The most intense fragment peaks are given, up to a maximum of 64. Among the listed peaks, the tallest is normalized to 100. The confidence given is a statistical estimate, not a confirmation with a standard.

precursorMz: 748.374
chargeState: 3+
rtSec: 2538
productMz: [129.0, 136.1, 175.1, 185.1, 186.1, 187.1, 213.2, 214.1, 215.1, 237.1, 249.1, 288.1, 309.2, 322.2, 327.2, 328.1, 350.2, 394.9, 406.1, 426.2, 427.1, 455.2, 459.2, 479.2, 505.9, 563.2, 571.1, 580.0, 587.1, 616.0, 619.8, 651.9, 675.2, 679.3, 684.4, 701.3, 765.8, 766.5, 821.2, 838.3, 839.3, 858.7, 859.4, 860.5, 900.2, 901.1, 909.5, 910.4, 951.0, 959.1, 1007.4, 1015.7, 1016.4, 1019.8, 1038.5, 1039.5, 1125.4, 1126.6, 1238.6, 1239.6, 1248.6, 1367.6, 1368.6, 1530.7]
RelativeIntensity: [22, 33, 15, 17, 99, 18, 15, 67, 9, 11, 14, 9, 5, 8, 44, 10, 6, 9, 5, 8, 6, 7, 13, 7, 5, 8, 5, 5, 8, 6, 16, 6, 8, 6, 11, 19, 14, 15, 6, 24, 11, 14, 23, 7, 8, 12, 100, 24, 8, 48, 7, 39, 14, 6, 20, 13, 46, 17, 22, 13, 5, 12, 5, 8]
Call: NVLVTGEYELSEAHNQGQVR
Reliability: 99%
Molecular formula: C95H151N29O34
Calculated mass: 2242.0978 Da
Cleavages seen: 14 of 19
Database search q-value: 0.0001
Measured neutral mass: 2242.100 Da
Order not fixed by the main ion series: N1-V2, G6-E7, N15-Q16, G17-V19
Peak annotations:
* 136.1 = immonium Y
* 175.1 = y1
* 186.1 = a2
* 214.1 = b2
* 309.2 = b3-H2O
* 327.2 = b3
* 426.2 = b4
* 455.2 = y8(2+)
* 459.2 = y4
* 563.2 = y10(2+)
* 619.8 = y11(2+)
* 675.2 = y12-H2O(2+)
* 684.4 = y12(2+)
* 701.3 = y6
* 765.8 = y13(2+)
* 838.3 = y7
* 839.3 = y7 13C
* 858.7 = y15(2+)
* 909.5 = y8 or y16(2+)
* 959.1 = y17(2+)
* 1015.7 = y18(2+)
* 1038.5 = y9
* 1039.5 = y9 13C
* 1125.4 = y10
* 1126.6 = y10 13C
* 1238.6 = y11
* 1239.6 = y11 13C
* 1367.6 = y12
* 1368.6 = y12 13C
* 1530.7 = y13

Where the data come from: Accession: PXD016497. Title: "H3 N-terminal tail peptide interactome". Organism(s): Xenopus laevis. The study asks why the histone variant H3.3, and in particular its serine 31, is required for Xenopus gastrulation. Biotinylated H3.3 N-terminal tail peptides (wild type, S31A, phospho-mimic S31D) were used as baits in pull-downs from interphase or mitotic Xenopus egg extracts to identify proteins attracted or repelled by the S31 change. Sample conditions: material: egg extract; extract: biotinylated H3.3 N-terminal tail peptide pull-down, streptavidin beads. Peptides were produced with trypsin as the protease. For these measurements the instrument was Orbitrap Fusion and fragmentation was done by HCD. MS2 resolution: low (0.5 m/z tolerance).